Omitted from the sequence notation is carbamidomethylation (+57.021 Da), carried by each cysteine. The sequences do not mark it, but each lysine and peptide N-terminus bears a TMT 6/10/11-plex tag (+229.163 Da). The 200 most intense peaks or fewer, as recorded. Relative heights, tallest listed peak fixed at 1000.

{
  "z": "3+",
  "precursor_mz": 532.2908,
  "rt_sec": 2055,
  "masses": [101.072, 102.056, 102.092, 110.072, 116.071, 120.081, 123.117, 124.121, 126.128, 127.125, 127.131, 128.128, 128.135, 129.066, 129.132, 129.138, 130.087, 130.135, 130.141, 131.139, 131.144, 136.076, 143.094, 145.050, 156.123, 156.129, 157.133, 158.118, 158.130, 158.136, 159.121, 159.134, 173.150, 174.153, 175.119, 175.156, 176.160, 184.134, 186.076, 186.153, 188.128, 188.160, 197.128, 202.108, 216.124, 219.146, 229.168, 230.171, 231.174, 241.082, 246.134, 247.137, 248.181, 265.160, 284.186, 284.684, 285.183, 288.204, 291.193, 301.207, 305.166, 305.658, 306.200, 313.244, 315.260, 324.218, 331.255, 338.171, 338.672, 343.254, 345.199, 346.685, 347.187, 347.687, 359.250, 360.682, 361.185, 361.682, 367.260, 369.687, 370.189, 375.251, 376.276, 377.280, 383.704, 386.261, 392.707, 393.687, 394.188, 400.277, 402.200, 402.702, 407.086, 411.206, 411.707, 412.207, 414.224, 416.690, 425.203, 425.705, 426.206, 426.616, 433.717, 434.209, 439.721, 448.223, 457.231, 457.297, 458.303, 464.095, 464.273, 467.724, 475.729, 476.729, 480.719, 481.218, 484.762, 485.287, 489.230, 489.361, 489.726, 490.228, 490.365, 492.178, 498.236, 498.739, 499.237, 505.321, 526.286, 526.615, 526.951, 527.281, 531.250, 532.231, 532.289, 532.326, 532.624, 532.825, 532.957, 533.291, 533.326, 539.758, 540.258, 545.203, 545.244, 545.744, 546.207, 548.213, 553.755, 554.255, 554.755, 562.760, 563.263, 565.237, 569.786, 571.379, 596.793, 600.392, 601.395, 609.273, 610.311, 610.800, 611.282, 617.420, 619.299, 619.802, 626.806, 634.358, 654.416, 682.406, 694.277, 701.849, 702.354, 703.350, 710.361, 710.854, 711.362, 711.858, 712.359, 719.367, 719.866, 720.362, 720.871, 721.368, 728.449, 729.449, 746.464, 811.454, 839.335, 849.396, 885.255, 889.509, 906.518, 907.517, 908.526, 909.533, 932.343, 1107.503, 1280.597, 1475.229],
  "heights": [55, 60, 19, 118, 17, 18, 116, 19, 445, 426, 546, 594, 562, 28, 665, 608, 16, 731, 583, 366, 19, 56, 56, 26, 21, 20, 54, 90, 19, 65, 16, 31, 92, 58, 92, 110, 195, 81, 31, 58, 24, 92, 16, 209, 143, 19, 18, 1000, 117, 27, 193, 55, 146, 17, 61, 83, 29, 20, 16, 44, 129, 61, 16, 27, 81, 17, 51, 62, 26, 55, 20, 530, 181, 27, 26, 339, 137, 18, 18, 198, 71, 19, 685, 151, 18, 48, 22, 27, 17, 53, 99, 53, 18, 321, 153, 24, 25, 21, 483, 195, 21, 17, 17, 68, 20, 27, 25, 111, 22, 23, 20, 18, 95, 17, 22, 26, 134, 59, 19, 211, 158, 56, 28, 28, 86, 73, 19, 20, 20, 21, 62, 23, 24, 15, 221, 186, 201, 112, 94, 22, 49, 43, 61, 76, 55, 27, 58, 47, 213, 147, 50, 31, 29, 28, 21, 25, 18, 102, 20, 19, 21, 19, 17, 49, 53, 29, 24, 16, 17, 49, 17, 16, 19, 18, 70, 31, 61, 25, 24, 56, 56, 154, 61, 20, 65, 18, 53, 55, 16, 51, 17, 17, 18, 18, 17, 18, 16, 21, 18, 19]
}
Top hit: LGGPQEEQIK with a calcium ion in place of two protons (+37.947 Da); the site is not settled
Assignment confidence: 90%
Protein match: Transaldolase (Taldo1, Q93092) | Location: 72-81
Assignments: 101.072 is imm Q, 102.056 is imm E, 126.128 is tag reporter, 127.125 is tag reporter, 127.131 is tag reporter, 128.128 is tag reporter, 128.135 is tag reporter, 129.132 is tag reporter, 129.138 is tag reporter, 130.135 is tag reporter, 130.141 is tag reporter, 131.139 is tag reporter, 131.144 is tag reporter, 230.171 is tag ion, 231.174 is tag ion M+1, 315.260 is a1, 343.254 is b1, 359.250 is y1-NH3, 376.276 is y1, 377.280 is y1 M+1, 400.277 is b2, 448.223 is y5-H2O 2+, 457.231 is y5 2+, 457.297 is b3, 458.303 is b3 M+1, 489.361 is y2, 490.365 is y2 M+1, 526.286 is p-H2O 3+, 526.615 is p-NH3 3+, 532.289 is p 3+, 532.624 is p 3+ M+1, 532.957 is p 3+ M+2, 533.291 is p 3+ M+3, 569.786 is y7 2+, 600.392 is y3-NH3, 601.395 is y3-NH3 M+1, 617.420 is y3, 626.806 is y9 2+, 654.416 is a5, 682.406 is b5, 728.449 is y4-H2O, 729.449 is y4-H2O M+1, 746.464 is y4, 849.396 is b6

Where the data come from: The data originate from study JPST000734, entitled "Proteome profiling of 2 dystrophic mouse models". The sample comes from Mus musculus. Sample details: strain: C57BL/6 background; material: tibialis anterior muscle; health: mixed: healthy and Duchenne muscular dystrophy models; time: 80 weeks of age; multiplexed genotypes: wild type, mdx, mdx52 (3 mice each); fraction: IEF fraction 54. The digestion used trypsin. Spectra from Q Exactive, fragmentation method HCD.